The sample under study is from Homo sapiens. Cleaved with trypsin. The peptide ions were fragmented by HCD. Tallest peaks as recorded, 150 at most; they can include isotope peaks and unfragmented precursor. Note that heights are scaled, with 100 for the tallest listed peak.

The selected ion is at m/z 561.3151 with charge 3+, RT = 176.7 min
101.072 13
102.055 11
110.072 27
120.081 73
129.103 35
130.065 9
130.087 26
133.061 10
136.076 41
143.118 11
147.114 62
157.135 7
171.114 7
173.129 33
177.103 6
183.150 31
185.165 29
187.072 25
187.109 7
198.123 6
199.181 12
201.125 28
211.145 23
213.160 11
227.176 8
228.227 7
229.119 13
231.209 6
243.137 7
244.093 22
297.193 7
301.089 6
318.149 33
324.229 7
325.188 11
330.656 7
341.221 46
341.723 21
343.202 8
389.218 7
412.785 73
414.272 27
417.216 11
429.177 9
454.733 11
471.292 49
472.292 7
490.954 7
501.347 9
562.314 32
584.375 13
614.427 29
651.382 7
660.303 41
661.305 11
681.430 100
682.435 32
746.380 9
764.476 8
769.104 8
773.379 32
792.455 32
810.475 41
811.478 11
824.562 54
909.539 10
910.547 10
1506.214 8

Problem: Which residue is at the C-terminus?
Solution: Lysine, written K.

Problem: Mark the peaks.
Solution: 147.11 is y1; 414.27 is y4; 471.29 is y5; 584.38 is y6; 681.43 is y7; 341.22 is y7^2; 810.48 is y8; 909.54 is y9; 318.15 is b3; 417.22 is b4; 660.30 is b6; 773.38 is b7; 129.10 is y1-H2O; 130.09 is y1-NH3; 792.46 is y8-H2O; 325.19 is int LGPG; 101.07 is imm. Q; 102.06 is imm. E; 341.72 is y7^2 iso1; 472.29 is y5 iso1; 661.31 is b6 iso1; 682.44 is y7 iso1; 811.48 is y8 iso1; 910.55 is y9 iso1

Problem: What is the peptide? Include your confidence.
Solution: M[Oxidation]GLVDQLVEPLGPGLK (0.99)

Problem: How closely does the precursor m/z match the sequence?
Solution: The calculated m/z comes out at 561.3113, for an error of +6.8 ppm.

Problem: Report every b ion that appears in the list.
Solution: b3, b4, b6 and b7.

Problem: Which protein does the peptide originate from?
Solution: Trifunctional enzyme subunit alpha, mitochondrial (HADHA, P40939), residues 215 to 230.

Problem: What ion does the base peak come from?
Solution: m/z 681.430 corresponds to y7, i.e. the last 7 residues (PLGPGLK), charge 1+.